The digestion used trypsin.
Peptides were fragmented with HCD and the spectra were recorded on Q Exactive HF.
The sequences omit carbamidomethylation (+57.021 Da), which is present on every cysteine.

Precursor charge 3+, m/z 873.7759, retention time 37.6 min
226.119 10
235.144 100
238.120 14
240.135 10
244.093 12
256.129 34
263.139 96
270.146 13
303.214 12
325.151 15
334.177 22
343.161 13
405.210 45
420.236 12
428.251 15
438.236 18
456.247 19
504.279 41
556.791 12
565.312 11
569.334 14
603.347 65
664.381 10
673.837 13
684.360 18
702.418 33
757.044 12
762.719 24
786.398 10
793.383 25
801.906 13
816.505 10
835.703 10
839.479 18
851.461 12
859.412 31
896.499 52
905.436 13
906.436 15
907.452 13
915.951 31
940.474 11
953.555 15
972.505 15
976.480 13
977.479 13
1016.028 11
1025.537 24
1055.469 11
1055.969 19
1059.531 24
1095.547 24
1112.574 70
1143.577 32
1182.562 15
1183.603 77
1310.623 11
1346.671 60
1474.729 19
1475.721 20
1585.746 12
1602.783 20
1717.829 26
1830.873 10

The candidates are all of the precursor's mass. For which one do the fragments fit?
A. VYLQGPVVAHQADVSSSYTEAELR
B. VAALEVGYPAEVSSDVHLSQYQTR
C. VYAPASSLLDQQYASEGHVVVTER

C = VYAPASSLLDQQYASEGHVVVTER. Matching the b and y ions to the spectrum gives 2 for A, 0 for B and 26 for C.

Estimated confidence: firm
Fragment matches: a2 (235.144) | b2 (263.139) | y11 (1183.603) | y10 (1112.574) | y5 (603.347) | y12 (1346.671) | y8 (896.499) | y3 (405.210) | y4 (504.279) | int PAS (256.129) | y6 (702.418) | y21 2+ (1143.577) | y16 2+ (915.951) | y15 2+ (859.412) | y15 (1717.829) | y14-NH3 2+ (793.383) | y19 2+ (1059.531) | y9 (1025.537) | y10-NH3 (1095.547) | y21 3+ (762.719) | b3 (334.177) | y13 isotope (1475.721) | y14 (1602.783) | y13 (1474.729) | int PASSL (456.247) | y7 (839.479) | y17 2+ (972.505) | int PASSLL (569.334) | int PAS-H2O (238.120) | y16-NH3 2+ (907.452) | y14 2+ (801.906) | int PASS (343.161) | y12 2+ (673.837) | int DQ (244.093) | y7 2+ (420.236) | y10 2+ (556.791) | y14-NH3 (1585.746) | y18 2+ (1016.028) | int APA (240.135) | y16 (1830.873) | y22 3+ (786.398)
Apparently also in the isolation window: IPAGPAPDADAAGDSGASDEWVFDRK (3+), giving y2 (303.214) | y4 (565.312) | y5 (664.381) | b10 (905.436) | b11 (976.480)